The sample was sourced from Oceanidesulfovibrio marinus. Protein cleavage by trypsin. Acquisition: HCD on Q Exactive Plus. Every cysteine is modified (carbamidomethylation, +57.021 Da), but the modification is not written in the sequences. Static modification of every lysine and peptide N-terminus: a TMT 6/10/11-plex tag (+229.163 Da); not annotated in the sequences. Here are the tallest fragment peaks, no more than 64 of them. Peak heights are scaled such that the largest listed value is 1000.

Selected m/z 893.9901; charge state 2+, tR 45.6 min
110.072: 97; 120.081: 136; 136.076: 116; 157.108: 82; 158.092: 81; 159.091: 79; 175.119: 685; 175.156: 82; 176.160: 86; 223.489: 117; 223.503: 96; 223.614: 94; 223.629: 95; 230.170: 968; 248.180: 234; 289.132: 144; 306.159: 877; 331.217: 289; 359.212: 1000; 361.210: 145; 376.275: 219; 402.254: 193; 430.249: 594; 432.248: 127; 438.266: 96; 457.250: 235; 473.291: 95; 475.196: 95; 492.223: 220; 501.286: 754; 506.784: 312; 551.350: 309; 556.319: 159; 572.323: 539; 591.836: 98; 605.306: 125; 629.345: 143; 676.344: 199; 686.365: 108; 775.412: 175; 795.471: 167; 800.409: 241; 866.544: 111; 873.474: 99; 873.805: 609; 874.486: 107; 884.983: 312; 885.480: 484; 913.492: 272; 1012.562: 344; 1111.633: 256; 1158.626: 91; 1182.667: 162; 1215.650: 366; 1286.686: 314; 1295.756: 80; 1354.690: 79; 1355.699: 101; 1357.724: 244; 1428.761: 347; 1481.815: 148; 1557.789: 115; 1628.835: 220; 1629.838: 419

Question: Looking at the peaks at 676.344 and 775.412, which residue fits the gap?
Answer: The spacing comes out at 99.068. That corresponds to valine (V), residue mass 99.068.

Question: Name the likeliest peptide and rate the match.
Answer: EAAAGGNLVVALGEMR
Reliability: very high
Also possible: -

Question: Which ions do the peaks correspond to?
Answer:
359.212 b1
230.170 whole tag
306.159 y2
501.286 b3
175.119 y1
430.249 b2
572.323 b4
885.480 precursor-NH3++
1215.650 y12
1428.761 y15
1012.562 b9
1286.686 y13
884.983 precursor-H2O++
331.217 a1
913.492 b8
1111.633 b10
1357.724 y14
800.409 b7
492.223 y4
676.344 y6
402.254 a2
775.412 y7
1182.667 b11
1481.815 b14
289.132 y2-NH3
629.345 b5
605.306 y5
686.365 b6
874.486 y8
473.291 a3
475.196 y4-NH3
1158.626 y11
157.108 y1-H2O
158.092 y1-NH3
1295.756 b12